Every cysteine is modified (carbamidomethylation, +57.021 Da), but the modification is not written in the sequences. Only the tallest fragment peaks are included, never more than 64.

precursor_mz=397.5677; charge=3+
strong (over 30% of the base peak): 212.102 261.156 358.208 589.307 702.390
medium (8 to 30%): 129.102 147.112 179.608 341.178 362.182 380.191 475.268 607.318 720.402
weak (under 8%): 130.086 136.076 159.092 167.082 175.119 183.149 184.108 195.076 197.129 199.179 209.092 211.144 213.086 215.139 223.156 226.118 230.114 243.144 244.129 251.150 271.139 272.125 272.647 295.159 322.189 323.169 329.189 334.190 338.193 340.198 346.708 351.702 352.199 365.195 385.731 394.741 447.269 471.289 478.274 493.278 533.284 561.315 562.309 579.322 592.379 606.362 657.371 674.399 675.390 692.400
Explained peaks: 147.112 -> y1 +K, 261.156 -> y2 +N, 358.208 -> y3 +P, 179.608 -> y3^2, 471.289 -> y4 +I, 380.191 -> b3 +ELH, 493.278 -> b4 +I, 607.318 -> b5 +N, 720.402 -> b6 +I, 129.102 -> y1-H2O, 130.086 -> y1-NH3, 243.144 -> y2-H2O, 244.129 -> y2-NH3, 340.198 -> y3-H2O, 341.178 -> y3-NH3, 362.182 -> b3-H2O, 475.268 -> b4-H2O, 589.307 -> b5-H2O, 295.159 -> b5-H2O^2, 702.390 -> b6-H2O, 351.702 -> b6-H2O^2, 215.139 -> a2, 352.199 -> a3, 579.322 -> a5, 183.149 -> IP-CO internal, 184.108 -> PN-CO internal, 211.144 -> IP internal, 212.102 -> PN internal, 223.156 -> LH-CO internal, 251.150 -> LH internal, 365.195 -> HIN internal, 478.274 -> LHIN internal
Proposed sequence: ELHINIIPNK (confidence 0.50); or ELHINLIPNK (confidence 0.50)

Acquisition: The sample comes from Cricetulus griseus. Experimental condition: strain: CHO-K1 (monoclonal antibody producing); material: cells; medium: SFM-II; treatment: 37 °C (no shift). Enzymatic digestion was performed using trypsin. MS2 spectra: HCD, acquired on Orbitrap Eclipse.